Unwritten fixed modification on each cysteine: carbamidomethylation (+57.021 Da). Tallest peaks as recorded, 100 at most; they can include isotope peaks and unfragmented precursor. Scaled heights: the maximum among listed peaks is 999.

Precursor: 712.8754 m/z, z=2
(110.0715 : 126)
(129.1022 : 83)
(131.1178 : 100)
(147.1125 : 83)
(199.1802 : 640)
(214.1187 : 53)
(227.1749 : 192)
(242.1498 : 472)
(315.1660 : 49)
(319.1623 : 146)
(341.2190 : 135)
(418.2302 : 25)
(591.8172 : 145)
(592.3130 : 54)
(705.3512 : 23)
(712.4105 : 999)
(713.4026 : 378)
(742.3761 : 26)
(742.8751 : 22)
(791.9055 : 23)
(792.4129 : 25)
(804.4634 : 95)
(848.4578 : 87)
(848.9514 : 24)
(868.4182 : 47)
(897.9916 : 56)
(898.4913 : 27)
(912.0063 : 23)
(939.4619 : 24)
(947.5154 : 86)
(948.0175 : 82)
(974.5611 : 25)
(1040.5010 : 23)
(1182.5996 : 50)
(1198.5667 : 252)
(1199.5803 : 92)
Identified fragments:
ion	m/z
y1-H2O	129.1022
y1	147.1125
a2	199.1802
b2	227.1749
y3	319.1623
y4	418.2302
y6	705.3512
y7	868.4182
y8	939.4619
y9	1040.5010
y11	1198.5667
y11+i	1199.5803
Plausible peptides:
#1 LISATAYTWVN(+0.98)GK - very likely, 90%
Mods: deamidation on N11
Calculated mass: 1423.7347 Da
Mass error: +1.1 ppm
Intensity explained: 34%
Cleavages seen: 8 of 12
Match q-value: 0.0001
Source protein: Uncharacterized protein (PP_3699, Q88GM2)
Protein's organism: Pseudomonas putida
Order taken from the database: S3-A4, T8-W9, N11-G12

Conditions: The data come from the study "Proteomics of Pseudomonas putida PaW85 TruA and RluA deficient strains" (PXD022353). Derived from Pseudomonas putida KT2440. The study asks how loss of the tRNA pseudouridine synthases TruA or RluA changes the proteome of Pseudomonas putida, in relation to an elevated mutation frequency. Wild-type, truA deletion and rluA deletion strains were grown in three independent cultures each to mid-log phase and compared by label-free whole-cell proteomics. Sample conditions: strain: PaW85 (KT2440 isogenic); material: whole cells; genotype: wild type; medium: M9 glucose + casamino acids; time: mid-log phase. The proteins underwent trypsin digestion. Data were collected on LTQ Orbitrap XL.